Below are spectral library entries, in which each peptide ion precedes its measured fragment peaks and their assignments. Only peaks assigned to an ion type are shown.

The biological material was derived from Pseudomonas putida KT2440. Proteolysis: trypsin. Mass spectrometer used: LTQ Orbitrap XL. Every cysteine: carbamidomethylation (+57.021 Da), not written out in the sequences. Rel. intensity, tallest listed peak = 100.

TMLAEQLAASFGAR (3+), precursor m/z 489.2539
BEGIN PEAKS
102.055;8 <E immonium>
120.081;50 <F immonium>
157.133;7 <int LA-CO>
175.119;19 <y1>
185.127;9 <int LA>
205.100;35 <a2>
233.094;24 <b2>
303.177;32 <y3>
346.179;13 <b3>
417.216;9 <b4>
450.246;27 <y4>
537.276;76 <y5>
608.312;100 <y6>
674.313;20 <b6>
679.348;72 <y7>
792.436;13 <y8>
END PEAKS
Assignment confidence: 99%